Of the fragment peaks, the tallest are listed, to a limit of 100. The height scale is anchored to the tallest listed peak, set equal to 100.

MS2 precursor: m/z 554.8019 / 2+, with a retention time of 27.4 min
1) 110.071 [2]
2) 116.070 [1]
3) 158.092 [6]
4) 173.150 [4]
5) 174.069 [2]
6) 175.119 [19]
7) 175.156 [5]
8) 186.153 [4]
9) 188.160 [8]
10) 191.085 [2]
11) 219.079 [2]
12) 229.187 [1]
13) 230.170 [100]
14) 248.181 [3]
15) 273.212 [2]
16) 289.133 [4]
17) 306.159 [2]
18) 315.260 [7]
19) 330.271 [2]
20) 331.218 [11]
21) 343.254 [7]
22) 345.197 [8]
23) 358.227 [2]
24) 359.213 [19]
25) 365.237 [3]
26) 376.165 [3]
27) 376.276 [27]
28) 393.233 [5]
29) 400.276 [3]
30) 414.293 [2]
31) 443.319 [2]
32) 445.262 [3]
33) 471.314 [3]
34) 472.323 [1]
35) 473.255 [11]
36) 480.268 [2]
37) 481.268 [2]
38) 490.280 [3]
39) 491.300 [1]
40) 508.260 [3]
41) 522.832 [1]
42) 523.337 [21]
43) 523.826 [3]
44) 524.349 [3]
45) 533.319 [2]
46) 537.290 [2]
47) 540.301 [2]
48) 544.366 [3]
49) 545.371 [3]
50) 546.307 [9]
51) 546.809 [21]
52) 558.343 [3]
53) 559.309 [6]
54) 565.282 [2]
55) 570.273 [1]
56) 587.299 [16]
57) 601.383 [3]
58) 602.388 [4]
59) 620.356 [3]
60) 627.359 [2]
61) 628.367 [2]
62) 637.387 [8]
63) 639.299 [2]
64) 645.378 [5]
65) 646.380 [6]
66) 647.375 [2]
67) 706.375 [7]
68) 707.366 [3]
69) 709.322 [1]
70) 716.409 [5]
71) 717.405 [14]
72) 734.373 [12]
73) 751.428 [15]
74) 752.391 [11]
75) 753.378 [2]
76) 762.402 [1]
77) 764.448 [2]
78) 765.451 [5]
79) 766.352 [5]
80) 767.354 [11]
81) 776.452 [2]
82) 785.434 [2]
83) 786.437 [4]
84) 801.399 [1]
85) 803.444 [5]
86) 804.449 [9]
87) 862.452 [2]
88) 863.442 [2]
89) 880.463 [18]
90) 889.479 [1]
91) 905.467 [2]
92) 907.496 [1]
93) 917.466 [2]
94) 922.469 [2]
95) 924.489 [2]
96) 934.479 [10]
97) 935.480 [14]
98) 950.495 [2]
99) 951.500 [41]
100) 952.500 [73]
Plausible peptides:
* [TMT6plex]-LGASSASMR, probability 90%
Modifications: a TMT 6/10/11-plex tag on the N-terminus
Calculated mass: 1107.5909 Da
Error: -1.5 ppm
Explained intensity: 27%
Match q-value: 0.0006
Observed mass: 1107.589 Da
Residues the ladder does not order: none
Fragment annotation:
230.17 tag ion
175.12 y1+
934.48 b8+
343.25 b1+
315.26 a1+
158.09 y1-NH3+
645.38 b5+
716.41 b6+
766.35 y8+
803.44 b7+
289.13 y2-NH3+
471.31 b3+
376.17 y3-NH3+
558.34 b4+
400.28 b2+
627.36 b5-H2O+
785.43 b7-H2O+
306.16 y2+
443.32 a3+
709.32 y7+

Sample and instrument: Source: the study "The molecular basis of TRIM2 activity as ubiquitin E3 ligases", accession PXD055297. The study's record names Homo sapiens and Mus musculus. Experimental condition: method: TMT isobaric labelling, high pH reversed-phase fractionation, nanoLC-MS/MS DDA; fraction: fraction 10. Digestion of the proteins employed trypsin. Fragmentation type: HCD.